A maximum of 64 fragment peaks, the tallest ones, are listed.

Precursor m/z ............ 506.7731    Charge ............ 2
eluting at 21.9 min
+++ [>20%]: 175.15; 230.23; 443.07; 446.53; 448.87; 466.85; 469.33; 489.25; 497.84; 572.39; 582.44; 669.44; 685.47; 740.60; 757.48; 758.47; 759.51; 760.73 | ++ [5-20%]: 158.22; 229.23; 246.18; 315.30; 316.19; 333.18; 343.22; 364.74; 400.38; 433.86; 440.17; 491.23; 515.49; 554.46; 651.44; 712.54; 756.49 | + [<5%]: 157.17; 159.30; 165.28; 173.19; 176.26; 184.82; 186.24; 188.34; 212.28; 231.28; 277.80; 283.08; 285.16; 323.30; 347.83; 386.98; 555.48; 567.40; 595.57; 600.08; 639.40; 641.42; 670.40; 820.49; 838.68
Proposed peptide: (tmt)-LGS(ph)LSAR - 99%
Mods: a TMT 6/10/11-plex tag on the N-terminus and phosphorylation on S3 | Monoisotopic mass: 1011.5317 Da | Precursor mass error: -0.1 ppm | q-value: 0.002 | Residues whose order the peaks leave open: none
Fragment assignments:
175.15	y1
246.18	y2
333.18	y3
446.53	y4
343.22	b1
400.38	b2
838.68	b6
158.22	y1-NH3
229.23	y2-NH3
515.49	y5-H3PO4
572.39	y6-H3PO4
469.33	b3-H3PO4
582.44	b4-H3PO4
669.44	b5-H3PO4
740.60	b6-H3PO4
820.49	b6-H2O
315.30	a1
497.84	precursor-H2O++

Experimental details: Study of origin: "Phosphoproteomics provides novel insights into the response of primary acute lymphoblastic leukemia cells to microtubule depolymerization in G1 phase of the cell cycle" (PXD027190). In terms of species, the sample is from Homo sapiens. Experimental condition: strain: ALL-5 primary acute lymphoblastic leukemia cells; material: cells (G1 phase, elutriated); health: acute lymphoblastic leukemia; medium: Iscove's Modified Dulbecco's Medium with supplements; extract: phosphopeptide enriched (TiO2 and Fe-NTA). The digestion used trypsin. Instrument of acquisition: Orbitrap Fusion Lumos. Fragments were measured at unit resolution, so match them within 0.5 m/z.